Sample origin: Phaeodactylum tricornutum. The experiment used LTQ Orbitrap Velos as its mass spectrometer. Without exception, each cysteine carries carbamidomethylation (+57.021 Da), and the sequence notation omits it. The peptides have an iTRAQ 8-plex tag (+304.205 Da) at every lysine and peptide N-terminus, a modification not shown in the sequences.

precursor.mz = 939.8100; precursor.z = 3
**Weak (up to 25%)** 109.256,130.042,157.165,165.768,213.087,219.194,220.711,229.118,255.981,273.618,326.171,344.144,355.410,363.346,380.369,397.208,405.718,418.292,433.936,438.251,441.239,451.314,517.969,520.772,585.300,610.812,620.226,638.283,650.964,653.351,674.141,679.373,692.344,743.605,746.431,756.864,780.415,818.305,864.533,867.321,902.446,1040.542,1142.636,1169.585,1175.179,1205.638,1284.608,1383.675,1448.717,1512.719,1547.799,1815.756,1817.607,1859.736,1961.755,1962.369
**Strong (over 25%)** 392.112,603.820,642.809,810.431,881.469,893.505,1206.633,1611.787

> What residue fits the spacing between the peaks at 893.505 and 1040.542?
They sit 147.037 apart, and that matches methionine (M) with oxidation (residue mass 147.035).

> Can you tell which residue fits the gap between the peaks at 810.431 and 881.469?
The gap is 71.038, which matches alanine (A), residue mass 71.037.

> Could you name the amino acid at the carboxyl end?
It is lysine (K).

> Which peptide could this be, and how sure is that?
IM(ox)NTIM(ox)EDVEVPDIAPM(ox)DK
How sure: fairly high

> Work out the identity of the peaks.
1206.633 y8 | 810.431 y4 | 603.820 y8++ | 893.505 b5 | 1611.787 b11 | 881.469 y5 | 392.112 int M(ox)ED | 405.718 y4++ | 1284.608 b8 | 1142.636 y8-CH4SO | 1512.719 b10 | 397.208 y4-NH3++ | 746.431 y4-CH4SO | 1547.799 b11-CH4SO | 213.087 int PD | 326.171 int EVP | 451.314 y1 | 1169.585 b7 | 1040.542 b6 | 441.239 y5++ | 780.415 b4 | 418.292 b1 | 1383.675 b9 | 653.351 y9++ | 1448.717 b10-CH4SO | 344.144 int EDV | 679.373 b3 | 229.118 int VE

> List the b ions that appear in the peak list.
b1, b3, b4, b5, b6, b7, b8, b9, b10 and b11.